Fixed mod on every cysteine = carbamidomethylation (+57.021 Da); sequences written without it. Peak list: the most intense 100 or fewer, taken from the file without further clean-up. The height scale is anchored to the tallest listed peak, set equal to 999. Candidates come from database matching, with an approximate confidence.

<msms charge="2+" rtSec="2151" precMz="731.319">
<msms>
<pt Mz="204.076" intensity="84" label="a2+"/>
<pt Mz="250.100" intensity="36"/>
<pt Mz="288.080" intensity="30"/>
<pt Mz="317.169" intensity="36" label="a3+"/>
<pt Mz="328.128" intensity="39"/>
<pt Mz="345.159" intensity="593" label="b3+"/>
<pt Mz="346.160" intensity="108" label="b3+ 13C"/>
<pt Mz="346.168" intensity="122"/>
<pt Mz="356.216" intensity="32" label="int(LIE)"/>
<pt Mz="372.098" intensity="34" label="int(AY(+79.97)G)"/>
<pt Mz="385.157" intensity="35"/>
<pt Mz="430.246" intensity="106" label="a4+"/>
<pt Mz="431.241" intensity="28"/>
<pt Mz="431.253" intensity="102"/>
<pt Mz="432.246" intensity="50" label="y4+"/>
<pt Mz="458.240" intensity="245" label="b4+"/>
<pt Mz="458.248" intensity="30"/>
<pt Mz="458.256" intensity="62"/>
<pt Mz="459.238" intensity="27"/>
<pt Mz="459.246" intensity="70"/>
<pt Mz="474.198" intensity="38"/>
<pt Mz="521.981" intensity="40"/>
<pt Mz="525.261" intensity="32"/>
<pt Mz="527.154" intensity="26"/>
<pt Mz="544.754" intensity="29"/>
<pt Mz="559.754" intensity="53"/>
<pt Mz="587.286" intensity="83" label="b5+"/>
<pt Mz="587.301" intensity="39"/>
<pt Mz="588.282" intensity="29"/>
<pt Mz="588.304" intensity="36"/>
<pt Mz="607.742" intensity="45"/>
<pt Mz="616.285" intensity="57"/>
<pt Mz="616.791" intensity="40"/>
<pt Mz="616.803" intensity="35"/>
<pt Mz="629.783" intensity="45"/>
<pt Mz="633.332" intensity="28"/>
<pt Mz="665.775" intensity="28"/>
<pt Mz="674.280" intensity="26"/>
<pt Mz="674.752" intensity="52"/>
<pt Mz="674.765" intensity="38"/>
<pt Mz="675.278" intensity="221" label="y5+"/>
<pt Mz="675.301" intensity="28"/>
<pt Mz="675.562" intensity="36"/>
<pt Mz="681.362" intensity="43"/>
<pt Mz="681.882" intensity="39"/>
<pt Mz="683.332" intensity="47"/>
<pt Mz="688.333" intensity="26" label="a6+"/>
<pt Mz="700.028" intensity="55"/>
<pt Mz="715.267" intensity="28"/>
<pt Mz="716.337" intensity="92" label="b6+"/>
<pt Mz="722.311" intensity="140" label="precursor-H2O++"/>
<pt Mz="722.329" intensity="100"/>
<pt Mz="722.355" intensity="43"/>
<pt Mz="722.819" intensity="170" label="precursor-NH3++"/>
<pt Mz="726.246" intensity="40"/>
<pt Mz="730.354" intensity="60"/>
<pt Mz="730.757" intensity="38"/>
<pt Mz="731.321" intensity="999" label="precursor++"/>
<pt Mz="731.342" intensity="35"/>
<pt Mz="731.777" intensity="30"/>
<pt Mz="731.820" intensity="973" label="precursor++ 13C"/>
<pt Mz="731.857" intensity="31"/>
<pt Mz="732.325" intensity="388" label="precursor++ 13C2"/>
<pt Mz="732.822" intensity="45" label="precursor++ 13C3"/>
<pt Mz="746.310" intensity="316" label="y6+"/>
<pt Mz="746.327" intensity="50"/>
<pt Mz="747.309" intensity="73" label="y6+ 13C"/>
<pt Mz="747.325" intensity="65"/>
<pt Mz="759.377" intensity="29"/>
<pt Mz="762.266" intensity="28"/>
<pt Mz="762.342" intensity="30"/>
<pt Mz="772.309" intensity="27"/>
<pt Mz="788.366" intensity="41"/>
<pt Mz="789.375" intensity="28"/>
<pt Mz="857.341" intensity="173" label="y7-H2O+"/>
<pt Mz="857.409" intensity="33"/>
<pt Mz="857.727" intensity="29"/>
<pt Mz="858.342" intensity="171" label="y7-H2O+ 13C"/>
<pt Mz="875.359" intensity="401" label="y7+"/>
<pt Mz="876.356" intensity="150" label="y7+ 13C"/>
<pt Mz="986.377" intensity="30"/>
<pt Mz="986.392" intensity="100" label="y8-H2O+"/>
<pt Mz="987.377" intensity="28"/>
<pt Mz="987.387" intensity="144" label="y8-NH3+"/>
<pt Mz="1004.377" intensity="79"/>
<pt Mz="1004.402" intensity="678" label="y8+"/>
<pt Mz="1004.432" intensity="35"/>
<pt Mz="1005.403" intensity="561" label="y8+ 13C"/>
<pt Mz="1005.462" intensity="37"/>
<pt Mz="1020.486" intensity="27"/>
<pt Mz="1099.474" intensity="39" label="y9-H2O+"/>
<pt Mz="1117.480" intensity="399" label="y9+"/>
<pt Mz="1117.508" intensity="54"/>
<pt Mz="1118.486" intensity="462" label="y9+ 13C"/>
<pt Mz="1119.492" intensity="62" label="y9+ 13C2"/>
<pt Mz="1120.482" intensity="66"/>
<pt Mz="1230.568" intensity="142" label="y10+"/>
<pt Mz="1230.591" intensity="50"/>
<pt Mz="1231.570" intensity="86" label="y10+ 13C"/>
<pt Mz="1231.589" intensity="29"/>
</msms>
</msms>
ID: CALIEEAY(+79.97)GLDK
Probability: 99%
Next best: none in contention
Calculated mass: 1460.6258 Da
Share of listed intensity explained: 75%
Bonds covered: 7 of 11
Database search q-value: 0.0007
Observed mass: 1460.623 Da

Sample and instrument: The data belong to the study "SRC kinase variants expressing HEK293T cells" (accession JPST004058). Origin (species): Homo sapiens. Recorded for this sample: strain: HEK293T; material: cell lysate; extract: TiO2 phosphopeptide enrichment. Digestion was done with trypsin.